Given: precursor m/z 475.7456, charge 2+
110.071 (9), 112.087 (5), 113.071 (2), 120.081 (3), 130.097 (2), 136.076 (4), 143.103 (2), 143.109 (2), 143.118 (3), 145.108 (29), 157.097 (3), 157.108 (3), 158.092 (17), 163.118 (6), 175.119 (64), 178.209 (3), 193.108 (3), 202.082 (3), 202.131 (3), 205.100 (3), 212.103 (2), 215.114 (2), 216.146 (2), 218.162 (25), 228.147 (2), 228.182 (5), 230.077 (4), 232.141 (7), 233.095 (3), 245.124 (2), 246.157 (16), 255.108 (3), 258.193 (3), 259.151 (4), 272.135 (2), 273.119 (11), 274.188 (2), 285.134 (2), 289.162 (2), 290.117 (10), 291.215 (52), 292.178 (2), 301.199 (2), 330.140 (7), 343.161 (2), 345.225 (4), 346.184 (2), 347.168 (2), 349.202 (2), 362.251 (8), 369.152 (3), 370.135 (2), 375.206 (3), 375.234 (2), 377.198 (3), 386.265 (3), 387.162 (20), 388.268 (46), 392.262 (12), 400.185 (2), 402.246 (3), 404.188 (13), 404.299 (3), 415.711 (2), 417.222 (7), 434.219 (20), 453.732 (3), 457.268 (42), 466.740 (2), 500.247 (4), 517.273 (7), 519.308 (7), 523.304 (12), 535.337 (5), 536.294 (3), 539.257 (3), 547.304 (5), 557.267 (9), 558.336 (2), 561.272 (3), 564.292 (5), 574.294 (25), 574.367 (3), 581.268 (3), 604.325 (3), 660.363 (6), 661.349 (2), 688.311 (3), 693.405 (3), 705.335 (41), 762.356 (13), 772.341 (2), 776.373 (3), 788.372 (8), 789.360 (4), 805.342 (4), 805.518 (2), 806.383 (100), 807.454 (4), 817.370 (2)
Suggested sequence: [+144.1021]-TMGIGGDR [0.99]
Mods: an iTRAQ 4-plex tag on the N-terminus | Calculated monoisotopic mass: 949.4773 Da | Matched intensity: 42% | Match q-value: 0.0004 | Protein: EF-hand domain-containing protein 1 (Efhc1, Q9D9T8) | Protein positions: 44-51 | Taxon: Mus musculus | Cleavage: one end was not made by the enzyme
Peak labels: 112.087 (imm(R-NH3)), 145.108 (whole tag), 157.108 (y1-H2O+), 158.092 (y1-NH3+), 175.119 (y1+), 218.162 (a1+), 230.077 (GGD internal), 246.157 (b1+), 272.135 (y2-H2O+), 273.119 (y2-NH3+), 330.140 (y3-NH3+), 343.161 (IGGD internal), 347.168 (y3+), 349.202 (a2+), 377.198 (b2+), 387.162 (y4-NH3+), 404.188 (y4+), 434.219 (b3+), 466.740 (parent-H2O++), 500.247 (y5-NH3+), 517.273 (y5+), 519.308 (a4+), 547.304 (b4+), 557.267 (y6-NH3+), 574.294 (y6+), 604.325 (b5+), 661.349 (b6+), 688.311 (y7-NH3+), 705.335 (y7+), 776.373 (b7+)

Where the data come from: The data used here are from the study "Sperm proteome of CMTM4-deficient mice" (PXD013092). The sample analysed here came from Mus musculus. Conditions of this sample: material: sperm; itraq mix: Cmtm4 knockout and wild type. Protease used: trypsin. MS/MS acquired on Q Exactive.